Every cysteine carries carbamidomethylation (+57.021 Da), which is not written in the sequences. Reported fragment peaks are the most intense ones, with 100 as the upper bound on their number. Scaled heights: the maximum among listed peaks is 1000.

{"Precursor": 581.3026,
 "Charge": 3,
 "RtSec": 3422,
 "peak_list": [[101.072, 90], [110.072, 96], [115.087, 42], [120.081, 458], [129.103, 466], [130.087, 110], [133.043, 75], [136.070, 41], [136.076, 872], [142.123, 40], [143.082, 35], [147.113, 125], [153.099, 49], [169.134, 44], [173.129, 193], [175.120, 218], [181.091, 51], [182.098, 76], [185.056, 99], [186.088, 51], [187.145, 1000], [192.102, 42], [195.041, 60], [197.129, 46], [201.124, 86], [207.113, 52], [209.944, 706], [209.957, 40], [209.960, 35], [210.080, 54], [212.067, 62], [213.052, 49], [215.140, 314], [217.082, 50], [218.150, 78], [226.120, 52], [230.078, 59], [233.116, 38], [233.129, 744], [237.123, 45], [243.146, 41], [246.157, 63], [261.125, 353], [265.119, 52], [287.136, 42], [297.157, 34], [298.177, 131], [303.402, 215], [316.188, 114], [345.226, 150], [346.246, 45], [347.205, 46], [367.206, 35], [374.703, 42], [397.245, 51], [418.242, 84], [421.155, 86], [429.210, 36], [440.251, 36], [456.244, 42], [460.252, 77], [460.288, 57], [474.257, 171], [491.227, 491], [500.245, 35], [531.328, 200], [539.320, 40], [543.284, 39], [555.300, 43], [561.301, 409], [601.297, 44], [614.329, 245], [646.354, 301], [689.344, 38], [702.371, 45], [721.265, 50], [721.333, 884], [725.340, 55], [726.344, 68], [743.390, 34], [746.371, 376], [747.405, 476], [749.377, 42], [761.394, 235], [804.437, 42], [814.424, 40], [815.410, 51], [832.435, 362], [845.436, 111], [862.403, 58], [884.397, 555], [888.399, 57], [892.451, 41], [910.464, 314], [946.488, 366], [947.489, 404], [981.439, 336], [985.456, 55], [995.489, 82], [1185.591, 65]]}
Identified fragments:
101.072,imm(Q)
120.081,imm(F)
129.103,y1-H2O
130.087,y1-NH3
136.076,imm(Y)
147.113,y1
201.124,y2-NH3
218.150,y2
287.136,int(TGQ)
346.246,y3
429.210,int(DANK)
460.288,y4
531.328,y5
614.329,b7
646.354,y6
743.390,b8-H2O
747.405,y7
761.394,b8
804.437,a9
814.424,b9-H2O
815.410,b9-NH3
832.435,b9
892.451,y8-H2O
910.464,y8
995.489,b10
1185.591,y11
Proposed peptides: {"KTGQAAGFAYTDANKAK": "confident, 99%"}
Modified residues: none
Molecular formula: C76H120N22O25
Monoisotopic mass: 1740.8795 Da
Mass error: +3.7 ppm
Explained intensity: 31%
Bond coverage: 11 of 16
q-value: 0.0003
Protein: Cytochrome c-2 (Cyt-c-p, P84029)
Taxon: Drosophila melanogaster

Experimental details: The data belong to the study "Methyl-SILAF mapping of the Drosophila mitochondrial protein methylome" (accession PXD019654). The sample originates from Drosophila melanogaster. The digesting enzyme was trypsin. Fragmentation used: HCD.